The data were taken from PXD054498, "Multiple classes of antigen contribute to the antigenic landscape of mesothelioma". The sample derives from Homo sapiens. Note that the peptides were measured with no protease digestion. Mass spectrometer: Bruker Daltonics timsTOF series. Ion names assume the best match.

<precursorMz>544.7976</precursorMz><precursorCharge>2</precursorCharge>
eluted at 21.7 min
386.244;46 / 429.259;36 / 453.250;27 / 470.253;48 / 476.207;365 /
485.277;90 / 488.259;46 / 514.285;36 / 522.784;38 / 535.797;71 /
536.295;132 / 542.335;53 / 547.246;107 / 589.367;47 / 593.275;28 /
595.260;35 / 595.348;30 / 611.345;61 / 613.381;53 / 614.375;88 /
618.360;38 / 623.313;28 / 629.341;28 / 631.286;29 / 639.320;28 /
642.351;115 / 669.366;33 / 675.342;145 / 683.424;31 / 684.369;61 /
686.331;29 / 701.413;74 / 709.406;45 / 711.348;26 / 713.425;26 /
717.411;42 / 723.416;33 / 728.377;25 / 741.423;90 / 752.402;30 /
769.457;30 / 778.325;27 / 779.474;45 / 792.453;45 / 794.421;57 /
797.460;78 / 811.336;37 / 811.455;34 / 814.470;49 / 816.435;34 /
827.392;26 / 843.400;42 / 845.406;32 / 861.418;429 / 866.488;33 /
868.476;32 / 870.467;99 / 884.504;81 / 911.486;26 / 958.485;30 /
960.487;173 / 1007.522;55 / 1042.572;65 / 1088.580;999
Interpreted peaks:
476.207 → y4
547.246 → y5
675.342 → y6
861.418 → y7
960.487 → y8
542.335 → b4
613.381 → b5
797.460 → b7
884.504 → b8
843.400 → y7-H2O
866.488 → b8-H2O
769.457 → a7
535.797 → parent-H2O++
1088.580 → parent
485.277 → VWKA internal
ID: KVWKAPSSW
Certainty: 0.99
PTMs: none | Chemical formula: C53H77N13O12 | Calculated mass: 1087.5815 Da | Explained intensity: 55% | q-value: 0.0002 | Source protein: BRCA1-associated RING domain protein 1 (BARD1, Q99728) | Protein positions: 754-762